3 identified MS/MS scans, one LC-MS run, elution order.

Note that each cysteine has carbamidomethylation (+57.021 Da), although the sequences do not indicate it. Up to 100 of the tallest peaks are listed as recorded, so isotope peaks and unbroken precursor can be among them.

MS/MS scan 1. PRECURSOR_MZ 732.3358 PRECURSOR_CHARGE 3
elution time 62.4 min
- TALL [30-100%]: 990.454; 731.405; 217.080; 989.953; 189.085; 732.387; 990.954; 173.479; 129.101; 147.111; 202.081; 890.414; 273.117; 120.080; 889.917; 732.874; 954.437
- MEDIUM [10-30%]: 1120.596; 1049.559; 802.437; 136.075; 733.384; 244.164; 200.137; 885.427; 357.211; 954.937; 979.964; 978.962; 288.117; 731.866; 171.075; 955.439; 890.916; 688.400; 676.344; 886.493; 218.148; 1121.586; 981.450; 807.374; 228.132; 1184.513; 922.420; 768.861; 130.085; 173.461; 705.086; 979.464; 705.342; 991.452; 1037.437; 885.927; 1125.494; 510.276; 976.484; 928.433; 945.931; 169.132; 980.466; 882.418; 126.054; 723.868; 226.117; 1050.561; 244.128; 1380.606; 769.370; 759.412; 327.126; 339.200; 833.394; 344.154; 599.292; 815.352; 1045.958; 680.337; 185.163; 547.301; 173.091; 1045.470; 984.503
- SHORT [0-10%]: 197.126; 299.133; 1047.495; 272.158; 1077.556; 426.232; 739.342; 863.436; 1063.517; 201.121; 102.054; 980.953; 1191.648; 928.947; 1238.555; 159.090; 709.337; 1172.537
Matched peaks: 147.111 [y1+] | 218.148 [y2+] | 547.301 [y5+] | 676.344 [y6+] | 807.374 [y7+] | 922.420 [y8+] | 1037.437 [y9+] | 1184.513 [y10+] | 1380.606 [y12+] | 768.861 [y13++] | 889.917 [y15++] | 954.437 [y16++] | 989.953 [y17++] | 217.080 [b2+] | 288.117 [b3+] | 815.352 [b7+] | 129.101 [y1-H2O+] | 130.085 [y1-NH3+] | 200.137 [y2-H2O+] | 201.121 [y2-NH3+] | 945.931 [y16-NH3++] | 980.953 [y17-H2O++] | 981.450 [y17-NH3++] | 1045.470 [y18-H2O++] | 1045.958 [y18-NH3++] | 189.085 [a2+] | 102.054 [E immonium] | 120.080 [F immonium] | 890.414 [y15++ M+1] | 890.916 [y15++ M+2] | 954.937 [y16++ M+1] | 955.439 [y16++ M+2] | 990.454 [y17++ M+1] | 990.954 [y17++ M+2] | 991.452 [y17++ M+3]
Peptide call: SEAENQRPVFDDMESELAK, 0.99
Mods: none | Bond coverage: 13 of 18

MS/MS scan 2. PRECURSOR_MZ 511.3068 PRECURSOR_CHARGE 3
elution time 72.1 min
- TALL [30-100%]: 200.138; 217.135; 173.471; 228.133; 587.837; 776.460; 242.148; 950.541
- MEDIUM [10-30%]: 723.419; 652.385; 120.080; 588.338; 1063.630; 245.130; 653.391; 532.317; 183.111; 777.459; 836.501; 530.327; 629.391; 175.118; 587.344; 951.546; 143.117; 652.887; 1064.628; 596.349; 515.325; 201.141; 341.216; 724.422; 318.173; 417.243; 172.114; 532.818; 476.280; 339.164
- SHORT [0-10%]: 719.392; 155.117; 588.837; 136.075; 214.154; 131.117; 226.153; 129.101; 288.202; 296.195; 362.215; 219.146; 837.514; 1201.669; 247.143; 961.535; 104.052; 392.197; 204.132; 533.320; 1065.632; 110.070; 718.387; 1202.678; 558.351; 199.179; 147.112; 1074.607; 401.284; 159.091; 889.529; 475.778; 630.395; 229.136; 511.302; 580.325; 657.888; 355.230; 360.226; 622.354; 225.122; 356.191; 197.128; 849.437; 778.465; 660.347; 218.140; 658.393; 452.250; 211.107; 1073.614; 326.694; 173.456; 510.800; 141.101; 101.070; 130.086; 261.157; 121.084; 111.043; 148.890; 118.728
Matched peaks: 175.118 [y1+] | 288.202 [y2+] | 401.284 [y3+] | 515.325 [y4+] | 652.385 [y5+] | 326.694 [y5++] | 723.419 [y6+] | 362.215 [y6++] | 836.501 [y7+] | 950.541 [y8+] | 475.778 [y8++] | 1063.630 [y9+] | 532.317 [y9++] | 596.349 [y10++] | 228.133 [b2+] | 341.216 [b3+] | 587.837 [y10-NH3++] | 211.107 [b2-NH3+] | 452.250 [b4-NH3+] | 200.138 [a2+] | 511.302 [prec+++] | 214.154 [int IQ-CO] | 242.148 [int IQ] | 355.230 [int LIQ] | 356.191 [int QLN] | 101.070 [Q immonium] | 110.070 [H immonium] | 201.141 [a2+ M+1] | 229.136 [b2+ M+1] | 532.818 [y9++ M+1] | 533.320 [y9++ M+2] | 588.338 [y10-NH3++ M+1] | 588.837 [y10-NH3++ M+2] | 653.391 [y5+ M+1] | 724.422 [y6+ M+1] | 951.546 [y8+ M+1] | 1064.628 [y9+ M+1] | 1065.632 [y9+ M+2]
Peptide call: NLIQLNLAHNILR, 0.99
Mods: none | Bond coverage: 11 of 12
Further peaks fit a co-eluting peptide: MLFVLVNGK [z=2] - 147.112 [y1+] | 204.132 [y2+] | 245.130 [b2+] | 318.173 [y3+] | 392.197 [b3+] | 417.243 [y4+] | 530.327 [y5+] | 629.391 [y6+] | 776.460 [y7+]

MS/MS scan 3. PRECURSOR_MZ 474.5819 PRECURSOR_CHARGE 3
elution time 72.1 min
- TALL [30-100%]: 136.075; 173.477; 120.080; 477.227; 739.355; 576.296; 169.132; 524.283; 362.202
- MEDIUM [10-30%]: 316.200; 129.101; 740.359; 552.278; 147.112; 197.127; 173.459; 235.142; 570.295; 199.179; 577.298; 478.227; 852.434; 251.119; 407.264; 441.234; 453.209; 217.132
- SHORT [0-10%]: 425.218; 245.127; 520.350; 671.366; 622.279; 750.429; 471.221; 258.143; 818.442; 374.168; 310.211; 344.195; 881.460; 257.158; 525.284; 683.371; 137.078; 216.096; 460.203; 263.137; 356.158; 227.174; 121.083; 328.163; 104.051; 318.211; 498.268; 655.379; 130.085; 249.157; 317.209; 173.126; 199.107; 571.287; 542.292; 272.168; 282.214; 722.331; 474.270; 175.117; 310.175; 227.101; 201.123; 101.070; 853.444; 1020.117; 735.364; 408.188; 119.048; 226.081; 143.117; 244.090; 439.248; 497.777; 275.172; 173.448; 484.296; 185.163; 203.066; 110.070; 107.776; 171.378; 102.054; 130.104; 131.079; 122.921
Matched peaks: 147.112 [y1+] | 275.172 [y2+] | 362.202 [y3+] | 477.227 [y4+] | 576.296 [y5+] | 739.355 [y6+] | 852.434 [y7+] | 227.101 [b2+] | 374.168 [b3+] | 471.221 [b4+] | 570.295 [b5+] | 683.371 [b6+] | 129.101 [y1-H2O+] | 130.085 [y1-NH3+] | 257.158 [y2-H2O+] | 258.143 [y2-NH3+] | 344.195 [y3-H2O+] | 460.203 [y4-NH3+] | 722.331 [y6-NH3+] | 356.158 [b3-H2O+] | 453.209 [b4-H2O+] | 552.278 [b5-H2O+] | 102.054 [a1+] | 199.107 [a2+] | 542.292 [a5+] | 655.379 [a6+] | 169.132 [int PV-CO] | 197.127 [int PV] | 203.066 [int DS] | 216.096 [int SQ] | 217.132 [int PF-CO] | 235.142 [int YV-CO] | 245.127 [int PF] | 263.137 [int YV] | 310.211 [int PVI] | 101.070 [Q immonium] | 120.080 [F immonium] | 136.075 [Y immonium] | 121.083 [F immonium M+1] | 130.104 [y1-H2O+ M+1] | 137.078 [Y immonium M+1] | 478.227 [y4+ M+1] | 577.298 [y5+ M+1] | 740.359 [y6+ M+1] | 853.444 [y7+ M+1]
Peptide call: EPFPVIYVDSQK, 0.99
Mods: none | Bond coverage: 10 of 11

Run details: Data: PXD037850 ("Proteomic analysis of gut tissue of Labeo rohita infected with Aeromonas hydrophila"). The sample originates from Labeo rohita. Sample conditions: material: intestine tissue; treatment: vehicle (PBS injection); time: 48 hours post infection. The digesting enzyme was trypsin. Note that the data were acquired on Orbitrap Fusion with HCD fragmentation.